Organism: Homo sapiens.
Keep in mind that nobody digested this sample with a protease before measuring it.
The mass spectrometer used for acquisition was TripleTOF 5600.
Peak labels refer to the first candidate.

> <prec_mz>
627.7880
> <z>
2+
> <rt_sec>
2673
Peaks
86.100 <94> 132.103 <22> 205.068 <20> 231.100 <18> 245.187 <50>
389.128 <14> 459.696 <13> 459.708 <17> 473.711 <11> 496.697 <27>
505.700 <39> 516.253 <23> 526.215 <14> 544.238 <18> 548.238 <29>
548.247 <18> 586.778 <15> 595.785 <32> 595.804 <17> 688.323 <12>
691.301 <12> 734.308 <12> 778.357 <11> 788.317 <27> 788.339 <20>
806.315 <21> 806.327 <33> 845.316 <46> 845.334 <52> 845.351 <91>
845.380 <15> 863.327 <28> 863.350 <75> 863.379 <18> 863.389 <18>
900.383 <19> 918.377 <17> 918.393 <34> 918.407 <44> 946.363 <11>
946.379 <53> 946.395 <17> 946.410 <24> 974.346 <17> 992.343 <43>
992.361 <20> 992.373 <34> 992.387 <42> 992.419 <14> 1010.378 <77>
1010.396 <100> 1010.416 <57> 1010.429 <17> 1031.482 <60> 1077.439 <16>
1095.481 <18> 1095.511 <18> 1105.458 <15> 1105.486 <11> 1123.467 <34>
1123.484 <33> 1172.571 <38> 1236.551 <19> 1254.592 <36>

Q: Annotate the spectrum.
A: 132.10: y1+, 245.19: y2+, 544.24: b4+, 691.30: b5+, 806.33: b6+, 863.35: b7+, 1010.40: b8+, 505.70: b8++, 1123.47: b9+, 788.32: b6-H2O+, 845.33: b7-H2O+, 946.40: b8-CH4SO+, 992.37: b8-H2O+, 496.70: b8-H2O++, 1105.46: b9-H2O+, 231.10: a2+, 1095.48: a9+, 548.25: internal ERFD

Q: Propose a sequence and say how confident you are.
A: EEERFDGM(ox)LL - 99%